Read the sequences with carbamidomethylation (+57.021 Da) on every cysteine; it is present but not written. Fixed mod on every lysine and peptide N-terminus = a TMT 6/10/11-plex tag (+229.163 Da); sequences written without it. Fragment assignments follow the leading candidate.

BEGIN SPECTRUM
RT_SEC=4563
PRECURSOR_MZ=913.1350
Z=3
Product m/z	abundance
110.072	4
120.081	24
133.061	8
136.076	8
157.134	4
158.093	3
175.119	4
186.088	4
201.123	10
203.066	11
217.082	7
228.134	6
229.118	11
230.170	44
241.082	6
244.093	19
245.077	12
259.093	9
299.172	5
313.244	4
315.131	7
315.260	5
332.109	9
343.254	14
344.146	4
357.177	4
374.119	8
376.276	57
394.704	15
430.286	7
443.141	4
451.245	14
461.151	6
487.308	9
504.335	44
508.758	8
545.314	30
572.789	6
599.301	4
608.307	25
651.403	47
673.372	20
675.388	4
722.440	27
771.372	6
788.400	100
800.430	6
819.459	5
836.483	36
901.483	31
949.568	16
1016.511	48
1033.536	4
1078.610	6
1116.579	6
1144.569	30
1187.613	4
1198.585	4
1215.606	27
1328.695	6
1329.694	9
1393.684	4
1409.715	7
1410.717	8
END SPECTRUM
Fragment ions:
y1 +K	376.276
y2 +Q	504.335
y3 +F	651.403
y4 +A	722.440
y5 +N	836.483
y6 +L	949.568
y7 +E	1078.610
y10 +SDE	1409.715
b1 +L	343.254
b2 +S	430.286
b3 +D	545.314
b4 +Q	673.372
b5 +D	788.400
b6 +L	901.483
b7 +D	1016.511
b8 +Q	1144.569
b9 +A	1215.606
b10 +L	1328.695
y2-NH3	487.308
y5-NH3	819.459
b5-NH3	771.372
b9-NH3	1198.585
a1	315.260
a8	1116.579
a9	1187.613
internal-NA-CO	158.093
internal-NA	186.088
internal-LS	201.123
internal-SD	203.066
internal-DE-CO	217.082
internal-LN	228.134
internal-DL	229.118
internal-EE-H2O	241.082
internal-DQ	244.093
internal-DE	245.077
internal-EE	259.093
internal-LNA	299.172
internal-DQA	315.131
internal-SDE	332.109
internal-DLD	344.146
internal-QDL	357.177
internal-DEE	374.119
internal-SDEE	461.151
imm F	120.081
cleaved tag	230.170
b10 13C	1329.694
y10 13C	1410.717
Best candidate: LSDQDLDQALSDEELNAFQK
Match probability: 99%
PTMs: only the fixed ones; Calculated mass: 2736.3860 Da; Error: -1.0 ppm; Share of listed intensity explained: 87%; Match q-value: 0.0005; Protein: Mitochondrial Rho GTPase 2 (RHOT2, Q8IXI1); Taxon: Homo sapiens; Observed mass: 2736.383 Da; Order not shown by the fragments: S11-E13

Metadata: Sample organism: Homo sapiens. The study asks how N-glycosylation and ER quality control factors limit plasma membrane trafficking of PMP22 and its Charcot-Marie-Tooth disease variants. Myc-tagged wild type, glycosylation-deficient N41Q and unstable L16P PMP22 were expressed in HEK293 cells and co-immunoprecipitated with anti-myc beads; interacting proteins were quantified by TMT 6-plex against mock (untagged) controls. Recorded for this sample: strain: HEK293; material: cell lysate; treatment: anti-myc co-immunoprecipitation (PMP22 bait); extract: anti-myc immunoprecipitate; method: TMT 6-plex, MudPIT LC-MS/MS. The peptides result from digestion with trypsin. Note that fragmentation was by HCD.